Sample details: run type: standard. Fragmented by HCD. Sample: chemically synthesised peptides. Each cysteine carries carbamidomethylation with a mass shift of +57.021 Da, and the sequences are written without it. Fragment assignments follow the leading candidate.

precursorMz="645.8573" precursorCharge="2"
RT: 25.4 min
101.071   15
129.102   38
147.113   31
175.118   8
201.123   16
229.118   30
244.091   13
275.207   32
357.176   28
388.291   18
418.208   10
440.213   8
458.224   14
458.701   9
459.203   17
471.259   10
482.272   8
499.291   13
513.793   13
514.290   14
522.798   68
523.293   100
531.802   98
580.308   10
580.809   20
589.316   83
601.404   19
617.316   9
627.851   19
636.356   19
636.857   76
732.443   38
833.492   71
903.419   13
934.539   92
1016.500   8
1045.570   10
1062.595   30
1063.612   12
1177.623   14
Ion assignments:
  523.293 y9-NH3++
  531.802 y9++
  934.539 y8
  589.316 y10++
  636.857 prec-H2O++
  833.492 y7
  522.798 y9-H2O++
  732.443 y6
  129.102 y1-H2O
  275.207 y2
  147.113 y1
  229.118 b2
  1062.595 y9
  357.176 b3
  601.404 y5
  388.291 y3
  201.123 a2
  101.071 imm(Q)
  458.224 b4
  1177.623 y10
  903.419 b8
  244.091 DQ internal
  1045.570 y9-NH3
  580.308 y10-H2O++
  440.213 b4-H2O
  1016.500 b9
Assignment: LDQTTMNVIKK, 99%
Modified residues: none
Molecular formula: C55H99N15O18S
Matched intensity: 84%
Cleavages seen: 9 of 10
Measured neutral mass: 1289.700 Da
Order not shown by the fragments: N7-V8